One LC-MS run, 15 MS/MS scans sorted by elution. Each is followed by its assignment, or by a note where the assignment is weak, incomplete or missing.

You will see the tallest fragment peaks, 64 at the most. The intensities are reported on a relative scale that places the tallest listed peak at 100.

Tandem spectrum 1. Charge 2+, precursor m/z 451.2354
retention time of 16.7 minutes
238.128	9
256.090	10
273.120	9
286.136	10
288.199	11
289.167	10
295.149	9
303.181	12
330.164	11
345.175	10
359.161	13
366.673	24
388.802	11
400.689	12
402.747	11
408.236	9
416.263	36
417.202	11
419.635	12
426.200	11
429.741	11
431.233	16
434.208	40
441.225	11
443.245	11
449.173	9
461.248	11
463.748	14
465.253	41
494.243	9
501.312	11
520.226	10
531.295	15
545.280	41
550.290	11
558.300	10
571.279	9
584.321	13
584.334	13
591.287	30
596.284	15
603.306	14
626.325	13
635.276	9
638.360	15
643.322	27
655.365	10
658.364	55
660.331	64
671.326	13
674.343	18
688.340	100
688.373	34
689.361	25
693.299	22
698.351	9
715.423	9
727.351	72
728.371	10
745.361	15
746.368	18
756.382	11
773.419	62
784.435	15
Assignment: [Carbamidomethyl]-RPPGFDR
Certainty: 70%
Could also be: something else - 30%
Peak assignments:
688.340,y6
727.351,b6
465.253,b4
591.287,y5
408.236,b3
273.120,y2-NH3

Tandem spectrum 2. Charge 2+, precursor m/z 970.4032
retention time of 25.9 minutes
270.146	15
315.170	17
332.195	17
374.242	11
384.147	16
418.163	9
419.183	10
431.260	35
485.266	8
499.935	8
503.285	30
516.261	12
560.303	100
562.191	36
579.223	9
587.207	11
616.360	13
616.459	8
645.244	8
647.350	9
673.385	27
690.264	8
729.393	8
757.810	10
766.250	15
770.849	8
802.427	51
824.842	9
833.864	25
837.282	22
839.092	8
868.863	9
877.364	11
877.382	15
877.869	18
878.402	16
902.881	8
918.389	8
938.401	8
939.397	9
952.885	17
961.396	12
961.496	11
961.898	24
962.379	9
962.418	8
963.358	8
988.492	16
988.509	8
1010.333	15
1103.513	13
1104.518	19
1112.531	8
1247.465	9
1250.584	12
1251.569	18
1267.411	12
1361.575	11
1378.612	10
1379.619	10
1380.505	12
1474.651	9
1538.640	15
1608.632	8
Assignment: no confident match

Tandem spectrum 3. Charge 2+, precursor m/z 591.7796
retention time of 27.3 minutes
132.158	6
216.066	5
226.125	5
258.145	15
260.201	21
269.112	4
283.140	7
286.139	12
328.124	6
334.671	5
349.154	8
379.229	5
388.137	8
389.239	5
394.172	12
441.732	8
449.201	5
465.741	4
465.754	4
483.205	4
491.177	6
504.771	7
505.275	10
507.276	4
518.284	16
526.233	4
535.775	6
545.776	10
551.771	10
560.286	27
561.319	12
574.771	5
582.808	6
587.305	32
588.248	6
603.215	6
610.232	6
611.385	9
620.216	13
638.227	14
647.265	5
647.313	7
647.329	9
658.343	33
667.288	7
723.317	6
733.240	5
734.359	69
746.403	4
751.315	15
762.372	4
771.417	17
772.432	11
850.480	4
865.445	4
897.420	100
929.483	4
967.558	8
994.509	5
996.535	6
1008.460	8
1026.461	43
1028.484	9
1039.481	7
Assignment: [Carbamidomethyl]-VEYSEEELK
Certainty: 75%
Could also be: something else - 25%
Peak assignments:
897.420,y7
734.359,y6
1026.461,y8
260.201,y2
518.284,y4
258.145,a2
286.139,b2
647.329,y5
388.137,EEE internal
1008.460,y8-H2O
449.201,b3
647.265,b5-H2O
389.239,y3

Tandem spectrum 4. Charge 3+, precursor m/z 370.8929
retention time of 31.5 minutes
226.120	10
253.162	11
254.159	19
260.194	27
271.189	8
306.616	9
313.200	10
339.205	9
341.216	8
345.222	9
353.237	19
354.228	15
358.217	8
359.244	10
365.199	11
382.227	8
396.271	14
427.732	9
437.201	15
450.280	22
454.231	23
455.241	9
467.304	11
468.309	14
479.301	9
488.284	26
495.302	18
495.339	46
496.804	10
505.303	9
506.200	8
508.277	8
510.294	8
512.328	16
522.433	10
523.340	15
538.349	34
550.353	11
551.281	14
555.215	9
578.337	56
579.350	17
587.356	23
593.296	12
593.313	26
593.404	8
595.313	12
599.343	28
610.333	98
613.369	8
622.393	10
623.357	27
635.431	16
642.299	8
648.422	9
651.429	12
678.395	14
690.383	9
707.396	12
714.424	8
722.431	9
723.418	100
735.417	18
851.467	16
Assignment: unidentified

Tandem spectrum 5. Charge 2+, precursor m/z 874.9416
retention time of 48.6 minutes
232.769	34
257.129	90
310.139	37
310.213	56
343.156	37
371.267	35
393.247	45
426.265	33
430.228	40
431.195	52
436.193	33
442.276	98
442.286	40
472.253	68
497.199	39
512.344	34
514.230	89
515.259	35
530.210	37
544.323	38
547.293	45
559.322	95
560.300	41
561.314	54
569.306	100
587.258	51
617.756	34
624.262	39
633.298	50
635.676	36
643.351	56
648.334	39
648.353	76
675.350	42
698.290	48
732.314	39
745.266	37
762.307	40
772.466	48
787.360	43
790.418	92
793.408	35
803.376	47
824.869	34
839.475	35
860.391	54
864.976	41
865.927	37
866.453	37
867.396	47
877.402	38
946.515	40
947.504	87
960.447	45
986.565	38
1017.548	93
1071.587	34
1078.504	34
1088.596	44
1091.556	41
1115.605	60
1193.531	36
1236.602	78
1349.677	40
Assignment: [Carbamidomethyl]-AQQEFAAGVFSNPAVR
Certainty: 70%
Could also be: something else - 30%
Peak assignments:
442.276,y4
1017.548,y10
790.418,y7
257.129,b2
514.230,b4
643.351,y6
860.391,b8
803.376,b7
1088.596,y11
946.515,y9
497.199,b4-NH3
865.927,parent-H2O 2+

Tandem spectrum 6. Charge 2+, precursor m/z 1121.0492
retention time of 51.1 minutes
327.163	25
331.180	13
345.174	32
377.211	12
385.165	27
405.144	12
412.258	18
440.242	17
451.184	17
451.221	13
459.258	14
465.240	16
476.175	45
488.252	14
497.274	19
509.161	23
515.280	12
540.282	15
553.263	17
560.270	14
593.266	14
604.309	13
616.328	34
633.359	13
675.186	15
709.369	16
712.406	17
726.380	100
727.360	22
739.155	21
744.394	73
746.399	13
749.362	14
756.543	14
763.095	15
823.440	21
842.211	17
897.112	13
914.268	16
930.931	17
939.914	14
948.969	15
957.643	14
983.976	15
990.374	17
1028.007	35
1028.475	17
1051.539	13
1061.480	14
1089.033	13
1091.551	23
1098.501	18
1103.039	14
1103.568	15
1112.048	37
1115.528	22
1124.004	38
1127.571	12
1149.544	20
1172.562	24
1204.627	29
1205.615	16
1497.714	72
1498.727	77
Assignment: SVASLGTQPDLGSALYQENYK
Certainty: 85%
Could also be: something else - 15%
PTMs: none
Explained intensity: 50%
Bonds covered: 8 of 20
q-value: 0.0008
Peak assignments:
726.380,b8-H2O
1498.727,y13 M+1
744.394,b8
1497.714,y13
1112.048,parent-H2O 2+
1028.007,y19 2+
616.328,b7
345.174,b4
327.163,b4-H2O
1172.562,y10
1115.528,y9
727.360,b8-NH3
823.440,b9-H2O
497.274,b6-H2O
1098.501,y9-NH3
553.263,y4
440.242,b5-H2O
983.976,y18-NH3 2+
948.969,y17 2+
749.362,y13 2+
1051.539,b11-H2O
515.280,b6

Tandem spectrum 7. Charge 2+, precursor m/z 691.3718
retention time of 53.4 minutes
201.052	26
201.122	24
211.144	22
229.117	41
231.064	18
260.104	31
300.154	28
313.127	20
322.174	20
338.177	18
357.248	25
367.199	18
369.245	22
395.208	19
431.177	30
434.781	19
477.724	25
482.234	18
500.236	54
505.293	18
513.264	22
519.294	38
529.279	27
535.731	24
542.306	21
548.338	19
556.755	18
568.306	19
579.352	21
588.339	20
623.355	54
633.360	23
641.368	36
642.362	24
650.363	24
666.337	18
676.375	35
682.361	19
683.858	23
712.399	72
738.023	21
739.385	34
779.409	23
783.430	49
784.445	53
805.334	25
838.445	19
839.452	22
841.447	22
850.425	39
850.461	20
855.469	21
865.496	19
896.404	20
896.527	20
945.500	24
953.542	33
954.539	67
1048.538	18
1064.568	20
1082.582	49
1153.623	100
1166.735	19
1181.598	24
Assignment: VEAEGLAALHSLTA
Certainty: 99%
PTMs: none
Explained intensity: 31%
Bonds covered: 7 of 13
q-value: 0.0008
Peak assignments:
1153.623,y12
712.399,y7
623.355,y6-H2O
783.430,y8
1082.582,y11
229.117,b2
641.368,y6
953.542,y10
300.154,b3
201.122,a2
896.527,y9
1064.568,y11-H2O
682.361,parent-H2O 2+
568.306,y12-H2O 2+

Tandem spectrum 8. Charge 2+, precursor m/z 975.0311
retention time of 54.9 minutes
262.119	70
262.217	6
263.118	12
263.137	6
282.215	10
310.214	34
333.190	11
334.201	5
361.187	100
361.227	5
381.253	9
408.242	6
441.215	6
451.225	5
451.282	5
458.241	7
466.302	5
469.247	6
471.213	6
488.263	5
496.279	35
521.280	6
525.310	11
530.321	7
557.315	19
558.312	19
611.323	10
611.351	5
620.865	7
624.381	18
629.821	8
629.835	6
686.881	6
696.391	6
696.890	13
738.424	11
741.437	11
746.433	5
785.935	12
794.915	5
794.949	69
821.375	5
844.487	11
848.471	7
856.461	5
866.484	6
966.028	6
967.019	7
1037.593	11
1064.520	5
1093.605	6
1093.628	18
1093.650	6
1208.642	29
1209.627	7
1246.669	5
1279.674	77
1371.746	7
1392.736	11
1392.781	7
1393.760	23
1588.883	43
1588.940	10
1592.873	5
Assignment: [Carbamidomethyl]-FGVPVIADGGIQNVGHIAK
Certainty: 75%
Could also be: something else - 25%
Peak assignments:
361.187,b3
1279.674,y13
262.119,b2
794.949,y16 2+
1588.883,y16
496.279,PVIAD internal
310.214,PVI internal
1208.642,y12
557.315,b5
624.381,y6
696.890,y14 2+
785.935,y16-H2O 2+
741.437,b7
525.310,y5
738.424,y7
333.190,a3
844.487,y17 2+
381.253,PVIA internal
458.241,b4
1392.781,y14
866.484,y8
966.028,parent-H2O 2+
1093.605,y11
856.461,b8

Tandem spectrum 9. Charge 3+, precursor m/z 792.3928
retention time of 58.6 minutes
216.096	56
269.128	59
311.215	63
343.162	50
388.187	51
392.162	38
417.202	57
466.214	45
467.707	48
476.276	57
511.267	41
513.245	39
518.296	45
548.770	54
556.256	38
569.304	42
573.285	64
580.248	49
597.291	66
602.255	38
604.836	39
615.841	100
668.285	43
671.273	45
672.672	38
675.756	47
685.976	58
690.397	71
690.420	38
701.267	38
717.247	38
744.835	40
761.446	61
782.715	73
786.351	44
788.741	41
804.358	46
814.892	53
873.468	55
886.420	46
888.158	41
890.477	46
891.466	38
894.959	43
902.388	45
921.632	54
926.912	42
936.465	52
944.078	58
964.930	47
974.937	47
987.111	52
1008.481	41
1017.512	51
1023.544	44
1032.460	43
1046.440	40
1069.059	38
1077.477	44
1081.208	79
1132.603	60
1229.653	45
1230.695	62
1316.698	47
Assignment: [Carbamidomethyl]-GEVPC[Carbamidomethyl]TVTSASPLEEATLSELK
Certainty: 35%
Could also be: something else - 65%
Peak assignments:
690.397,y6
761.446,y7
1132.603,y10
476.276,y4
216.096,a2
873.468,y8-NH3
343.162,b3
1316.698,y12
890.477,y8
1229.653,y11
1008.481,y19-NH3 2+

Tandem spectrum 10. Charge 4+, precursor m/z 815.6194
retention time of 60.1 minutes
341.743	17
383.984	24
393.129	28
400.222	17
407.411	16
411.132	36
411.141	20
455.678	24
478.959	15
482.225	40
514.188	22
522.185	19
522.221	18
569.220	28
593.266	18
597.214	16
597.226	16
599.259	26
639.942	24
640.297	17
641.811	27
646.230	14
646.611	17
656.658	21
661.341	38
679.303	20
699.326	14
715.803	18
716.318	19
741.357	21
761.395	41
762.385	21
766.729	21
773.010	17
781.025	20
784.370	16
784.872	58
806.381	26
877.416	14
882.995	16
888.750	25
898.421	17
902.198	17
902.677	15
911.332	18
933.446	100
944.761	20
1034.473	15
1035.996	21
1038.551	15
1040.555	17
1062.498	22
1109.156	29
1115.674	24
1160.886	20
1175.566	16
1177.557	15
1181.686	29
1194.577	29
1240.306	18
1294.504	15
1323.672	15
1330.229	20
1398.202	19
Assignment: YSC[Carbamidomethyl]WPDTPANTTANISC[Carbamidomethyl]PWYLPWH[Carbamidomethyl]HK
Certainty: 20%
Could also be: YSC[Carbamidomethyl]WPDTPANTTANISC[Carbamidomethyl]PWYLPWHH[Carbamidomethyl]K - 15%; something else - 65%
Peak assignments (top candidate):
933.446,y14 2+
761.395,y5
411.132,b3
393.129,b3-H2O
569.220,a4
1175.566,y19 2+
784.370,y11 2+
597.214,b4

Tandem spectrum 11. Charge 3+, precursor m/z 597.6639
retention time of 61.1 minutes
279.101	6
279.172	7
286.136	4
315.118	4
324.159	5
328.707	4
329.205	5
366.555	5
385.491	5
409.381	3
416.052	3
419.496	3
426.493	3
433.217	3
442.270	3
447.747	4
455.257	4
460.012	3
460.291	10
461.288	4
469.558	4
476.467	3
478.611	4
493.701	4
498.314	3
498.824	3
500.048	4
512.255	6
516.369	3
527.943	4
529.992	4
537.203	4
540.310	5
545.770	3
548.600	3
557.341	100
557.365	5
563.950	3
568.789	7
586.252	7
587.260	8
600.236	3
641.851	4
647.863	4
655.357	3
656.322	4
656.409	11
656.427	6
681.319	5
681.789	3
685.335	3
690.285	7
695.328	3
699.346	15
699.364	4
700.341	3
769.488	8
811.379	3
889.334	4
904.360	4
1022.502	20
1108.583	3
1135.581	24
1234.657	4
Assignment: DYLH[Carbamidomethyl]LPPEIVPATLR
Certainty: 50%
Could also be: [Carbamidomethyl]-DYLHLPPEIVPATLR - 20%; something else - 30%
Peak assignments (top candidate):
557.341,y5
1135.581,b9
1022.502,b8
699.346,b5
656.409,y6
460.291,y4
769.488,y7
586.252,b4
279.172,y5 2+
279.101,b2
540.310,y5-NH3
1234.657,b10
328.707,y6 2+
442.270,y4-H2O

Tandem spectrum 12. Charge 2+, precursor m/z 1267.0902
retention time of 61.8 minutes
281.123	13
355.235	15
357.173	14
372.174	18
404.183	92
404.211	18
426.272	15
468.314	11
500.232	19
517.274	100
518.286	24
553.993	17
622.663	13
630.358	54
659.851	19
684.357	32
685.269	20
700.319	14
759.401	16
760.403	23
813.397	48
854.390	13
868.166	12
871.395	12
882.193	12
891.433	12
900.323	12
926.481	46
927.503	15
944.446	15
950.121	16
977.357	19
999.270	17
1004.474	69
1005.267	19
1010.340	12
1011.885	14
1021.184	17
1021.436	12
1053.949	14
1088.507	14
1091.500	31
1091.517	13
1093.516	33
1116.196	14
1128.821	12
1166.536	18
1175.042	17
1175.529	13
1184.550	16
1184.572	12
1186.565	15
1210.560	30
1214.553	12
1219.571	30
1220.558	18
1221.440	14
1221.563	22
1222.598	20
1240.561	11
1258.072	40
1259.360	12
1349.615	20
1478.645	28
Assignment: IAQLEEELEEEQ[Deamidated]SNMELLNDR
Certainty: 95%
PTMs: deamidation on Q12
Explained intensity: 34%
Bonds covered: 11 of 20
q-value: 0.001
Peak assignments:
517.274,y4
630.358,y5
813.397,b7
926.481,b8
1258.072,parent-H2O 2+
684.357,b6
1478.645,y12
1221.563,y10 M+1
500.232,QLEE internal
1220.558,y10
372.174,LEE internal
759.401,y6
426.272,b4
1091.517,y9
1184.572,b10

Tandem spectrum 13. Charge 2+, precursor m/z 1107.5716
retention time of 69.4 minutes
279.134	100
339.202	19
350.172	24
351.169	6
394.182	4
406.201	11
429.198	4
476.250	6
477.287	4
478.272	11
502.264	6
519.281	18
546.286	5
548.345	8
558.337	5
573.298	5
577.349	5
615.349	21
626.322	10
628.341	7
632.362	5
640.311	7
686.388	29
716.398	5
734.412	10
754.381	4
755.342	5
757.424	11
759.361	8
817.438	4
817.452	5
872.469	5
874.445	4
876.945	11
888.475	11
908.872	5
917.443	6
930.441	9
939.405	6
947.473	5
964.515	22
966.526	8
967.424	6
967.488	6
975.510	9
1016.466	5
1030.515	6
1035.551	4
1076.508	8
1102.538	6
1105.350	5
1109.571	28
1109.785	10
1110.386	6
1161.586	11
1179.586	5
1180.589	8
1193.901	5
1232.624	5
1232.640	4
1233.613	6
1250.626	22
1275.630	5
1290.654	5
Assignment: YTIVVSATASDAAPLQYLAPY
Certainty: 90%
PTMs: none
Explained intensity: 53%
Bonds covered: 7 of 20
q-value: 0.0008
Peak assignments:
279.134,y2
686.388,PLQYLA internal
350.172,y3
964.515,y8
1250.626,b13
615.349,PLQYL internal
339.202,PLQ internal
888.475,b9-H2O
1161.586,b12-H2O
626.322,y5
734.412,b7
975.510,b10-H2O
1180.589,b12 M+1
476.250,QYLA internal
502.264,PLQY internal
1179.586,b12
716.398,b7-H2O
1232.624,b13-H2O
817.452,b8-H2O
754.381,y6
1035.551,y9

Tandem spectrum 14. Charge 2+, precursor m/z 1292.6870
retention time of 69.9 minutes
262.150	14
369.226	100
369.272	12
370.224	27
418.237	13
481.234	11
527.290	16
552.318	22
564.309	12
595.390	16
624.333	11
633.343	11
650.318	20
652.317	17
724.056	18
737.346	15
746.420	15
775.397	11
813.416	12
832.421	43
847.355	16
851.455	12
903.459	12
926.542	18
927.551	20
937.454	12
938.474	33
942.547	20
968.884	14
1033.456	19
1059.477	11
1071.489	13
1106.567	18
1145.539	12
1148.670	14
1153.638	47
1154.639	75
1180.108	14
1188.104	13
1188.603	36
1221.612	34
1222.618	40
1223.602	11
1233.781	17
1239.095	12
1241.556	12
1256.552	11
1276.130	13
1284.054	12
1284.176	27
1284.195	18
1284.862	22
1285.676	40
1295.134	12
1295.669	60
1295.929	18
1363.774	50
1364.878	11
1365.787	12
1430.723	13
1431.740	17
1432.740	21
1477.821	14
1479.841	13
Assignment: [Carbamidomethyl]-FSTSGLSISGLNPLPNPSYLLPPR
Certainty: 35%
Could also be: something else - 65%
Peak assignments:
369.226,y3
1363.774,y12
1153.638,y10
832.421,b8-H2O
1222.618,b12 M+1
1221.612,b12
1284.176,parent-NH3 2+
1432.740,b14 M+1
650.318,b6
942.547,y8
1431.740,b14
595.390,y5
737.346,b7
1477.821,y13
937.454,b9

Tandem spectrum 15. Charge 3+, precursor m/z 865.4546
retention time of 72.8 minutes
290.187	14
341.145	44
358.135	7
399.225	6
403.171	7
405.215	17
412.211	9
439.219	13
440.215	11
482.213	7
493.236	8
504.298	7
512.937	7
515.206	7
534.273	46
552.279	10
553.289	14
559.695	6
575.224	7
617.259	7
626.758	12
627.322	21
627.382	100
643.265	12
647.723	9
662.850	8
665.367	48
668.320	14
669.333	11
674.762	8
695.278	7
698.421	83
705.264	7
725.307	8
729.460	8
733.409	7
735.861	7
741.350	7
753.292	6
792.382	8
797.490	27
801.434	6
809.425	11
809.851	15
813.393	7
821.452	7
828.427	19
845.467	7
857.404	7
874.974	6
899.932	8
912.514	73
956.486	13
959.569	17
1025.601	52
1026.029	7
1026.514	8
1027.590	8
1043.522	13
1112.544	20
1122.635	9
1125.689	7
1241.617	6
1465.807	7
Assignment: [Carbamidomethyl]-LFSFLYQSSPDQVIDVAPELLR
Certainty: 75%
Could also be: something else - 25%
Peak assignments:
627.382,y5
698.421,y6
912.514,y8
1025.601,y9
665.367,b5
534.273,b4-H2O
341.145,PDQ internal
797.490,y7
1112.544,b9-H2O
828.427,b6
405.215,b3
290.187,a2
956.486,b7
1043.522,b8
440.215,PDQV internal
552.279,b4
504.298,y9-H2O 2+
874.974,y16-H2O 2+
399.225,IDVA internal

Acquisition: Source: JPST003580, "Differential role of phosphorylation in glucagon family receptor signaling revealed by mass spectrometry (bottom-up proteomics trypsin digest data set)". Biological source: Homo sapiens. Sample conditions: strain: FreeStyle 293-F; material: cells; treatment: vehicle (DMSO); time: 10 min. The protease used was trypsin.